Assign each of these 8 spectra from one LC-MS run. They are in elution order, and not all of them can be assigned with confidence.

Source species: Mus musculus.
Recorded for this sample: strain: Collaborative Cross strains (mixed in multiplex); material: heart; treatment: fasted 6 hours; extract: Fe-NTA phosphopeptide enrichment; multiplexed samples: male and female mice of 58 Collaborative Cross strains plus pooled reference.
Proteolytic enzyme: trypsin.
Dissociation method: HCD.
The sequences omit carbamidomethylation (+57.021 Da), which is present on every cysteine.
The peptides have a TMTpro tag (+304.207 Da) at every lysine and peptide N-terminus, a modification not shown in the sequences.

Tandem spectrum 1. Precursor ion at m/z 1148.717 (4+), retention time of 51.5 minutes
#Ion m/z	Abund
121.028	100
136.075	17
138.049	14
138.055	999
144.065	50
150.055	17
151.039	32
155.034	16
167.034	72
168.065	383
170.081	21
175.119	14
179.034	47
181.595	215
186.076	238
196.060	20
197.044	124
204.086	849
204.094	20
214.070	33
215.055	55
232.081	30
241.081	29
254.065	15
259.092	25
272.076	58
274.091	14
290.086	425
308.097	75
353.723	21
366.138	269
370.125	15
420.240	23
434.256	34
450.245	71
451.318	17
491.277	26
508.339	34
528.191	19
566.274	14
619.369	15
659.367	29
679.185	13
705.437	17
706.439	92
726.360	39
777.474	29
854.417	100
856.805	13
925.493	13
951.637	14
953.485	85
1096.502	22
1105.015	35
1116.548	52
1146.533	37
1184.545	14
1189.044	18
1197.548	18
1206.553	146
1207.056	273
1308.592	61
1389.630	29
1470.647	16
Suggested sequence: EYEGAVYPDNTTDFQR carrying about 2383 Da of N-glycan of unsettled composition
Reliability: high
Precursor neutral mass: 4590.839 Da
Fragment assignments: 136.075 -> Imm-Y, 138.055 -> HexNAc fragment oxonium, 144.065 -> HexNAc fragment oxonium, 168.065 -> HexNAc-2H2O oxonium, 175.119 -> y1, 186.076 -> HexNAc-H2O oxonium, 204.086 -> HexNAc oxonium, 290.086 -> NeuGc-H2O oxonium, 308.097 -> NeuGc oxonium, 366.138 -> HexHexNAc oxonium, 434.256 -> b1, 450.245 -> y3, 528.191 -> Hex2HexNAc oxonium, 726.360 -> b3, 854.417 -> b5, 925.493 -> a6, 953.485 -> b6, 1105.015 -> Y0^2+, 1116.548 -> b7, 1206.553 -> Y1^2+, 1207.056 -> Y1^2+ iso1

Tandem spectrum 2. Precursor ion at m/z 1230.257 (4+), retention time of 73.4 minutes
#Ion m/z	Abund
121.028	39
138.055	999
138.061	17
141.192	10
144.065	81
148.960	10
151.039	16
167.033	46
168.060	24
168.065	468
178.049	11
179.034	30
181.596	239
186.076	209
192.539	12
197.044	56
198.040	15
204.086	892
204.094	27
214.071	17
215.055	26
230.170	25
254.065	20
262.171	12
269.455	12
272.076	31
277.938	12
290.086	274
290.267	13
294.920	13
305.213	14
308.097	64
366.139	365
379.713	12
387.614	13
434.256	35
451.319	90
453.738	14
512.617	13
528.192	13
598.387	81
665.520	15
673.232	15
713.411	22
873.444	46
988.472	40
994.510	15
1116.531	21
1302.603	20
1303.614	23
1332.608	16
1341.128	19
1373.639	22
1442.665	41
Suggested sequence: EGN[Glycan:HexNAc4Hex5NeuGc2]CSAQSGLAWQDCDFK
Reliability: high
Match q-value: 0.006
Precursor neutral mass: 4916.999 Da
Residues whose order the peaks leave open: G2-L10
Fragment assignments: 138.055 -> HexNAc fragment oxonium, 144.065 -> HexNAc fragment oxonium, 168.065 -> HexNAc-2H2O oxonium, 186.076 -> HexNAc-H2O oxonium, 204.086 -> HexNAc oxonium, 290.086 -> NeuGc-H2O oxonium, 305.213 -> intact tag, 308.097 -> NeuGc oxonium, 366.139 -> HexHexNAc oxonium, 434.256 -> b1, 451.319 -> y1, 528.192 -> Hex2HexNAc oxonium, 598.387 -> y2, 713.411 -> y3, 873.444 -> y4, 988.472 -> y5, 1116.531 -> y6, 1302.603 -> y7, 1303.614 -> y7 iso1, 1341.128 -> Y0^2+, 1373.639 -> y8, 1442.665 -> Y1^2+

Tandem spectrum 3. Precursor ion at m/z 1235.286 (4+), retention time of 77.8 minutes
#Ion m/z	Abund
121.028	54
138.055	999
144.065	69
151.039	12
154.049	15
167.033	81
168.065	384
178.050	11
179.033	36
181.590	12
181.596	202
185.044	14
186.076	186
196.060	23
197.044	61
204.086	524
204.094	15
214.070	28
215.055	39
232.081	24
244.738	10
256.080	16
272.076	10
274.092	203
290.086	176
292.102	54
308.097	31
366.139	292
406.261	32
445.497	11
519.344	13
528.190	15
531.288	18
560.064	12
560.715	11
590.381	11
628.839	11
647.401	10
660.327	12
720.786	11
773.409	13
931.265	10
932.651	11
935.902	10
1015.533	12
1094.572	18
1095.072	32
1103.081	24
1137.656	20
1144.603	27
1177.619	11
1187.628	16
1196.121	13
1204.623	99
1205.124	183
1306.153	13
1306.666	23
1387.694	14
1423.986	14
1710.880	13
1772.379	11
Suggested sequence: TLAGEN[Glycan:HexNAc5Hex5NeuAc1NeuGc2]QTALEIEELNR at M+2
Reliability: high
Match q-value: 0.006
Precursor neutral mass: 4937.115 Da (M+2 peak)
Residues whose order the peaks leave open: E5-Q7, T8-A9, L10-E11, E14-R17
Fragment assignments: 138.055 -> HexNAc fragment oxonium, 144.065 -> HexNAc fragment oxonium, 168.065 -> HexNAc-2H2O oxonium, 186.076 -> HexNAc-H2O oxonium, 204.086 -> HexNAc oxonium, 274.092 -> NeuAc-H2O oxonium, 290.086 -> NeuGc-H2O oxonium, 292.102 -> NeuAc oxonium, 308.097 -> NeuGc oxonium, 366.139 -> HexHexNAc oxonium, 406.261 -> b1, 519.344 -> b2, 528.190 -> Hex2HexNAc oxonium, 531.288 -> y4, 590.381 -> b3, 647.401 -> b4, 660.327 -> y5, 773.409 -> y6, 1015.533 -> y8, 1103.081 -> Y0^2+, 1187.628 -> y10, 1204.623 -> Y1^2+, 1205.124 -> Y1^2+ iso1, 1306.153 -> Y2^2+

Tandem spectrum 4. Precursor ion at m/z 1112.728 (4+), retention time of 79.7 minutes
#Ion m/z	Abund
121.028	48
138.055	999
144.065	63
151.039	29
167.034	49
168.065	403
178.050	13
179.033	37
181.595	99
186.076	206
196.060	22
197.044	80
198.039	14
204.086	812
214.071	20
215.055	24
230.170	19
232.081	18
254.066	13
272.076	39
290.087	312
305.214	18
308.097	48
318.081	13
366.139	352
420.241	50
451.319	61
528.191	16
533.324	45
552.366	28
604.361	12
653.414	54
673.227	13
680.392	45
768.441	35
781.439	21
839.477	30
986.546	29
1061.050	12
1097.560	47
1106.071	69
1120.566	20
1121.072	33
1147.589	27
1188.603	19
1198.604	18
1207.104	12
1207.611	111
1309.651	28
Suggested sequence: unidentified
Precursor neutral mass: 4446.883 Da

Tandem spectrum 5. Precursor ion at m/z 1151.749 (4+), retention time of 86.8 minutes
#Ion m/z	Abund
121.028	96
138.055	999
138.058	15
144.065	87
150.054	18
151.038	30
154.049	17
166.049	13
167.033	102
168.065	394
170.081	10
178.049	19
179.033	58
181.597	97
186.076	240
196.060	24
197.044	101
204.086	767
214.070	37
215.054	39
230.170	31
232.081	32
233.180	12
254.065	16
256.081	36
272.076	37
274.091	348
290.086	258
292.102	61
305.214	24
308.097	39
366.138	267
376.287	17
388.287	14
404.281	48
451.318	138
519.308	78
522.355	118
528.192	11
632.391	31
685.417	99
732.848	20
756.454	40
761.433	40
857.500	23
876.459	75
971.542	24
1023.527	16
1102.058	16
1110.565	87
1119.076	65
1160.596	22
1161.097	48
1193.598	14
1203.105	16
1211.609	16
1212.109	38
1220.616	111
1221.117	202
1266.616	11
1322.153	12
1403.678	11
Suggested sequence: VDLEDFENNTAYAK, glycosylated (about 2367 Da of glycan, composition uncertain)
Reliability: high
Precursor neutral mass: 4602.967 Da
Fragment assignments: 138.055 -> HexNAc fragment oxonium, 144.065 -> HexNAc fragment oxonium, 168.065 -> HexNAc-2H2O oxonium, 186.076 -> HexNAc-H2O oxonium, 204.086 -> HexNAc oxonium, 274.091 -> NeuAc-H2O oxonium, 292.102 -> NeuAc oxonium, 305.214 -> intact tag, 366.138 -> HexHexNAc oxonium, 376.287 -> a1, 404.281 -> b1, 451.318 -> y1, 519.308 -> b2, 522.355 -> y2, 528.192 -> Hex2HexNAc oxonium, 632.391 -> b3, 685.417 -> y3, 756.454 -> y4, 761.433 -> b4, 857.500 -> y5, 876.459 -> b5, 971.542 -> y6, 1023.527 -> b6, 1119.076 -> Y0^2+, 1220.616 -> Y1^2+, 1221.117 -> Y1^2+ iso1, 1266.616 -> b8, 1322.153 -> Y2^2+

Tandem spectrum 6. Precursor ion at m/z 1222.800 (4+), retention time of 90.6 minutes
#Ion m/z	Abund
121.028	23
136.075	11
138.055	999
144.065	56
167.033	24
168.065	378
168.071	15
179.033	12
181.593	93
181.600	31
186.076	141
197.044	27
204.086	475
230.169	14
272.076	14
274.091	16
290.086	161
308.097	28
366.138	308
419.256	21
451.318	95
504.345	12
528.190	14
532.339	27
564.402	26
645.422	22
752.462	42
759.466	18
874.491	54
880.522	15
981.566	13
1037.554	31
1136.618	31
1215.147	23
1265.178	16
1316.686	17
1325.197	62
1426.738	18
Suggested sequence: NLINDYVSN[Glycan:HexNAc5Hex5NeuGc2]QTQGMIK at M+2
Reliability: high
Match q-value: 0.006
Precursor neutral mass: 4887.171 Da (M+2 peak)
Residues whose order the peaks leave open: S8-Q10, G13-M14
Fragment assignments: 136.075 -> Imm-Y, 138.055 -> HexNAc fragment oxonium, 144.065 -> HexNAc fragment oxonium, 168.065 -> HexNAc-2H2O oxonium, 186.076 -> HexNAc-H2O oxonium, 204.086 -> HexNAc oxonium, 290.086 -> NeuGc-H2O oxonium, 308.097 -> NeuGc oxonium, 366.138 -> HexHexNAc oxonium, 419.256 -> b1, 451.318 -> y1, 504.345 -> a2, 528.190 -> Hex2HexNAc oxonium, 532.339 -> b2, 564.402 -> y2, 645.422 -> b3, 752.462 -> y4, 759.466 -> b4, 874.491 -> b5, 880.522 -> y5, 981.566 -> y6, 1037.554 -> b6, 1136.618 -> b7, 1325.197 -> Y1^2+, 1426.738 -> Y2^2+

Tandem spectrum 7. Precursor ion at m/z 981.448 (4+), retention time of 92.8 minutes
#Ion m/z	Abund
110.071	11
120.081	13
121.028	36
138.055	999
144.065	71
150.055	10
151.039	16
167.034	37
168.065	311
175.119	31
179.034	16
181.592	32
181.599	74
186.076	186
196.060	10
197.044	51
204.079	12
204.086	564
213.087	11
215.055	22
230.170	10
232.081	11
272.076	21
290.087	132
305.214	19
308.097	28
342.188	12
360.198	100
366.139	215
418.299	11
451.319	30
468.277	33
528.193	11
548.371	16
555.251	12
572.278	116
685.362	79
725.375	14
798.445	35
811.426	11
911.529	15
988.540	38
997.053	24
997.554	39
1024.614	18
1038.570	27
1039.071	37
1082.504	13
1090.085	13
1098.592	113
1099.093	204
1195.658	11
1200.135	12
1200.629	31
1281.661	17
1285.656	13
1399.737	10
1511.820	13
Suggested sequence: YTGN[Glycan:HexNAc4Hex5NeuGc1]ASALLILPDQGR
Reliability: high
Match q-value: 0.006
Precursor neutral mass: 3921.763 Da
Residues whose order the peaks leave open: T2-A5, S6-A7, P12-D13, Q14-G15
Fragment assignments: 138.055 -> HexNAc fragment oxonium, 144.065 -> HexNAc fragment oxonium, 168.065 -> HexNAc-2H2O oxonium, 175.119 -> y1, 186.076 -> HexNAc-H2O oxonium, 204.086 -> HexNAc oxonium, 213.087 -> int. PD, 290.087 -> NeuGc-H2O oxonium, 305.214 -> intact tag, 308.097 -> NeuGc oxonium, 342.188 -> y3-18, 360.198 -> y3, 366.139 -> HexHexNAc oxonium, 468.277 -> b1, 528.193 -> Hex2HexNAc oxonium, 555.251 -> y5-17, 572.278 -> y5, 685.362 -> y6, 798.445 -> y7, 811.426 -> b5, 911.529 -> y8, 997.053 -> Y0^2+, 997.554 -> Y0^2+ iso1, 1024.614 -> y9, 1098.592 -> Y1^2+, 1099.093 -> Y1^2+ iso1, 1195.658 -> b9, 1200.135 -> Y2^2+, 1200.629 -> Y2^2+ iso1

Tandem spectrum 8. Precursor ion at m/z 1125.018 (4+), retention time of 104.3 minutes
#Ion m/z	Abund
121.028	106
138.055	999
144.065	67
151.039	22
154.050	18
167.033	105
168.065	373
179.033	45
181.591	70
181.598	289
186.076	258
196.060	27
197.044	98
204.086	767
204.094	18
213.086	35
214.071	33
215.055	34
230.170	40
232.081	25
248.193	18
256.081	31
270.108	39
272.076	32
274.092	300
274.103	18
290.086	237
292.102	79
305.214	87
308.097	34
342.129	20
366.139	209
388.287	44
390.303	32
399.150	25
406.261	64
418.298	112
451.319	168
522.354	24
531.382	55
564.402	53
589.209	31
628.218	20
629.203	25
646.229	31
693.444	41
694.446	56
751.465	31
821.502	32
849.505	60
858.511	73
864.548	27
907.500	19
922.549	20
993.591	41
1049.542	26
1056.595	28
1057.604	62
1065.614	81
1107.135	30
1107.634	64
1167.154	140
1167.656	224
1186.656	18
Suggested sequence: ILYGLENTTQELK carrying about 2367 Da of N-glycan of unsettled composition
Reliability: high
Precursor neutral mass: 4496.043 Da
Fragment assignments: 138.055 -> HexNAc fragment oxonium, 144.065 -> HexNAc fragment oxonium, 168.065 -> HexNAc-2H2O oxonium, 186.076 -> HexNAc-H2O oxonium, 204.086 -> HexNAc oxonium, 274.092 -> NeuAc-H2O oxonium, 292.102 -> NeuAc oxonium, 305.214 -> intact tag, 366.139 -> HexHexNAc oxonium, 390.303 -> a1, 418.298 -> b1, 451.319 -> y1, 531.382 -> b2, 564.402 -> y2, 693.444 -> y3, 694.446 -> b3, 751.465 -> b4, 821.502 -> y4, 864.548 -> b5, 922.549 -> y5, 993.591 -> b6, 1065.614 -> Y0^2+, 1107.634 -> b7, 1167.154 -> Y1^2+, 1167.656 -> Y1^2+ iso1